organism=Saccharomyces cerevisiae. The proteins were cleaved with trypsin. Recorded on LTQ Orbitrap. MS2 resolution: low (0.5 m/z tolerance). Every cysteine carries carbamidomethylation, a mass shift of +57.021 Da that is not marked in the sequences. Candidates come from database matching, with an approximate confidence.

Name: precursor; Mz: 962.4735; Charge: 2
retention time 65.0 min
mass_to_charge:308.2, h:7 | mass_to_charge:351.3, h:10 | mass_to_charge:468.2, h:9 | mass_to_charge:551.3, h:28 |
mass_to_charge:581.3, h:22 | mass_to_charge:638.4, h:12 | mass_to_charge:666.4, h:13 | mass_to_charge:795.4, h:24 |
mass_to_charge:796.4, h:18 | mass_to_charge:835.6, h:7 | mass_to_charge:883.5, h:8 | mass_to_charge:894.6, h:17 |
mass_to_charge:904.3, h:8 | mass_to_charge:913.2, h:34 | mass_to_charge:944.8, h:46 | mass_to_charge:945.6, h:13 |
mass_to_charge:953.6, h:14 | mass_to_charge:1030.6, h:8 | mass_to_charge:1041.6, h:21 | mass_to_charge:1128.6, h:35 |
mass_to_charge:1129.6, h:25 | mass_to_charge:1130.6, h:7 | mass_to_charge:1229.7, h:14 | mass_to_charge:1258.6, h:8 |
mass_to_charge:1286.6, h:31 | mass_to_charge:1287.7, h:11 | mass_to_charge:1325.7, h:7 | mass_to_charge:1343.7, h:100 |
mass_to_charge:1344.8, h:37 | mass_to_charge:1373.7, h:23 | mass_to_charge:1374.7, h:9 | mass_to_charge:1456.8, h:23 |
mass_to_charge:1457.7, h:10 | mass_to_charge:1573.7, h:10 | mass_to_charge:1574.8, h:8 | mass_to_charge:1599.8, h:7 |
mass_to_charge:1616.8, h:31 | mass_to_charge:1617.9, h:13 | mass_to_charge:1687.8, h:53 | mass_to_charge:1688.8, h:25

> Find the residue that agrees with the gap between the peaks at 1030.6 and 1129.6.
The gap equals 99.0 and corresponds to valine (V), which has a residue mass of 99.1.

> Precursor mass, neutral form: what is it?
(m/z − 1.00728) × 2 = 1922.932 Da.

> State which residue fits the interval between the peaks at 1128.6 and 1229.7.
For a gap of 101.1, the match is threonine (T), with residue mass 101.0.

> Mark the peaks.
{"y13": 1343.7, "y16": 1687.8, "y13 13C": 1344.8, "y10": 1128.6, "y17++": 913.2, "y15": 1616.8, "y12": 1286.6, "y5": 551.3, "b11": 1129.6, "y16 13C": 1688.8, "y7": 795.4, "b13": 1373.7, "y14": 1456.8, "b5": 581.3, "y9": 1041.6, "b8": 796.4, "y8": 894.6, "parent-H2O++": 953.6, "y11": 1229.7, "y15 13C": 1617.9, "y6": 666.4, "b6": 638.4, "y12 13C": 1287.7, "b15": 1573.7, "y3": 351.3, "y14 13C": 1457.7, "b4": 468.2, "b13 13C": 1374.7, "b15 13C": 1574.8, "b10": 1030.6, "b12": 1258.6, "b9": 883.5, "y13-H2O": 1325.7, "y15-NH3": 1599.8, "y16-H2O++": 835.6, "b3": 308.2, "b11 13C": 1130.6}

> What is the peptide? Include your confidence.
VHACIGGTSFVEDAEGLR(+6) (firm)

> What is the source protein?
ATP-dependent RNA helicase eIF4A (TIF1, P10081), residues 121 to 138.